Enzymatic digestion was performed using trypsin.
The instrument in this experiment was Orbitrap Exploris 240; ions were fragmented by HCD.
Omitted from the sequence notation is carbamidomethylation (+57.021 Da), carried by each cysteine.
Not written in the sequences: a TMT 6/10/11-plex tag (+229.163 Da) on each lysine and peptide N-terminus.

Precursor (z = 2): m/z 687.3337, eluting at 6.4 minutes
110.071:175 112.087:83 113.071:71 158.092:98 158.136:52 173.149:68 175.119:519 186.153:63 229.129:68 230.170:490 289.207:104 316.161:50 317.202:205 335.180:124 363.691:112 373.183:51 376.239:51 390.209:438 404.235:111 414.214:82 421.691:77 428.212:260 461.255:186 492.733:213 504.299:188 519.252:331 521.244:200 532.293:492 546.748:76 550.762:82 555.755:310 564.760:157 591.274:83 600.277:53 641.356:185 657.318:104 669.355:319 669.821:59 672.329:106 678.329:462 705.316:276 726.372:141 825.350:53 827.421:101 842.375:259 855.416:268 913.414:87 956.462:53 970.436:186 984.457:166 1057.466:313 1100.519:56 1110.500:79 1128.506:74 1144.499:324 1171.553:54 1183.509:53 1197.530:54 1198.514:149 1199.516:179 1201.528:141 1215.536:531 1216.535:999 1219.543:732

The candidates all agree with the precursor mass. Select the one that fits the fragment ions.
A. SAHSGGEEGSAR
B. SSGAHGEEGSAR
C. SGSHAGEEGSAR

Candidate B. Matched b and y ion counts: 17 for A, 24 for B and 19 for C.

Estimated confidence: 0.99
Fragment matches: immonium H = 110.07, immonium R-NH3 = 112.09, y1-NH3 = 158.09, y1 = 175.12, y2-NH3 = 229.13, intact tag = 230.17, a1 = 289.21, y3-NH3 = 316.16, b1 = 317.20, b6 2+ = 363.69, y4-NH3 = 373.18, a2 = 376.24, y4 = 390.21, b2 = 404.24, y8 2+ = 421.69, b7 2+ = 428.21, b3 = 461.26, b8 2+ = 492.73, a4 = 504.30, y5 = 519.25, b9 2+ = 521.24, b4 = 532.29, b10-H2O 2+ = 555.76, b10 2+ = 564.76, b11-H2O 2+ = 591.27, b11 2+ = 600.28, a5 = 641.36, b5 = 669.36, parent-H2O 2+ = 678.33, y7 = 705.32, b6 = 726.37, y8-NH3 = 825.35, a7 = 827.42, y8 = 842.38, b7 = 855.42, y9 = 913.41, a8 = 956.46, y10 = 970.44, b8 = 984.46, y11 = 1057.47, a10 = 1100.52, b10-H2O = 1110.50, b10 = 1128.51